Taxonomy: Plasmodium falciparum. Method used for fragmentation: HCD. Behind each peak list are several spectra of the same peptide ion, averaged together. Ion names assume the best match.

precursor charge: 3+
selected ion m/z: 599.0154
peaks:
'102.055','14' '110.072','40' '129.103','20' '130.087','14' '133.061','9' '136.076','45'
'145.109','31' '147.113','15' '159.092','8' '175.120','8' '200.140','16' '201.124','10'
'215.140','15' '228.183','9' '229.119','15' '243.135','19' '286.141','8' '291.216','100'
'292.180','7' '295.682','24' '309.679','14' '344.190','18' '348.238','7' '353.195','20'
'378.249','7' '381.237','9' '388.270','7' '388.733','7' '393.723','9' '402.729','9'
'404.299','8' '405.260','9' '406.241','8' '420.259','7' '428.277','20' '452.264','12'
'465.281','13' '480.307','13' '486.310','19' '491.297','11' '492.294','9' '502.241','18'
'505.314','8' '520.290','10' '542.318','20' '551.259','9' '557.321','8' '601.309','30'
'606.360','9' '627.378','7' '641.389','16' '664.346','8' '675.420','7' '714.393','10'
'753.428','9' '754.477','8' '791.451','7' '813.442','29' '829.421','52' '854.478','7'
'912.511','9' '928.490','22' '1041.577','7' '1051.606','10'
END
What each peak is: [(291.22, "y1"), (428.28, "y2"), (542.32, "y3"), (641.39, "y4"), (754.48, "y5"), (502.24, "b3"), (601.31, "b4"), (714.39, "b5"), (829.42, "b6"), (928.49, "b7"), (1041.58, "b8"), (102.06, "Imm-E"), (110.07, "Imm-H"), (145.11, "intact tag")]
Proposed peptides:
  [iTRAQ4plex]-NNEVIDVLIVNHK[iTRAQ4plex] - 0.99
Chemical formula: C74[13C]6H135N21[15N]2O23
Calculated mass: 1794.0243 Da
Explained intensity: 39%
Backbone bonds with an ion: 10 of 12